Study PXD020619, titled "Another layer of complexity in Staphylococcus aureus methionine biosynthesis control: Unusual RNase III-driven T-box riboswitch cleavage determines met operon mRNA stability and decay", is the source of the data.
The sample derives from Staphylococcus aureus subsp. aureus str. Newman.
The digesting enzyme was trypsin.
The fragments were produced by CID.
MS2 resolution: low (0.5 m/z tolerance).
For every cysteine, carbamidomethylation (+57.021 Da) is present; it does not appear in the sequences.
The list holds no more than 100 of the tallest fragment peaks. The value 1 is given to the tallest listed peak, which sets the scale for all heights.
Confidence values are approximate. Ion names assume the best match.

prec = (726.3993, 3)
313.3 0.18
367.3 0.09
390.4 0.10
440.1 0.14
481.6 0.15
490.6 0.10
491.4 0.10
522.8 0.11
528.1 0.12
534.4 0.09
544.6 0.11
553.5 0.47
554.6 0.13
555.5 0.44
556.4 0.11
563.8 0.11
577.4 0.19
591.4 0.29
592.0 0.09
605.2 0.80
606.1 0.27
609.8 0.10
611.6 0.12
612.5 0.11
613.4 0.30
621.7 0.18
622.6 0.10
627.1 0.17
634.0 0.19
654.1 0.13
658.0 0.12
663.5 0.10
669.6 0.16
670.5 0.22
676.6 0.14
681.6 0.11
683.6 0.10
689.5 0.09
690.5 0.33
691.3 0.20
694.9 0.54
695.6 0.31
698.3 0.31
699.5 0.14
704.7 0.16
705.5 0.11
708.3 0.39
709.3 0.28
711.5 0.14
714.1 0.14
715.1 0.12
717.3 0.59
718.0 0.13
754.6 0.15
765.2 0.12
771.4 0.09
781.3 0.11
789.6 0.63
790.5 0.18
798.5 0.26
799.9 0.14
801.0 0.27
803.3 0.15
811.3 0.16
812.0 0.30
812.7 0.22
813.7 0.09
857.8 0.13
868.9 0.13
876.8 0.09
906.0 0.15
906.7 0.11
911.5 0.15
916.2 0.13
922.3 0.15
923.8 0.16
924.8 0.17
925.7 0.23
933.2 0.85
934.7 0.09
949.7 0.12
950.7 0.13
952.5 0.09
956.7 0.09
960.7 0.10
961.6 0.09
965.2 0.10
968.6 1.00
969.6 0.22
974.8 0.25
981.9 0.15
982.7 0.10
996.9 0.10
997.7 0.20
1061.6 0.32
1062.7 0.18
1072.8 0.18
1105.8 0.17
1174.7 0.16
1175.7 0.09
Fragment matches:
313.3  y2 +QR[Label:13C(6)15N(4)]
555.5  y4 +IE
670.5  y5 +D
798.5  y6 +Q
911.5  y7 +L
968.6  y8 +G
553.5  y9++ +H
627.1  y10++ +F
694.9  y11++ +K[Label:13C(6)15N(2)]
801.0  y13++ +PD
857.8  y14++ +L
367.3  b3 +SLR[Label:13C(6)15N(4)]
577.4  b5 +PL
789.6  b7 +PD
925.7  b8 +K[Label:13C(6)15N(2)]
1072.8  b9 +F
605.2  b10++ +H
634.0  b11++ +G
690.5  b12++ +L
754.6  b13++ +Q
812.0  b14++ +D
868.9  b15++ +I
933.2  b16++ +E
556.4  y4 iso1
790.5  b7 iso1
969.6  y8 iso1
Candidate: SLR[Label:13C(6)15N(4)]PLPDK[Label:13C(6)15N(2)]FHGLQDIEQR[Label:13C(6)15N(4)] [0.99]
Formula: C77[13C]18H153N19[15N]10O28
Error: +0.6 ppm
Share of listed intensity explained: 42%
Cleavages seen: 13 of 17
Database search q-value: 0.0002
Measured neutral mass: 2176.176 Da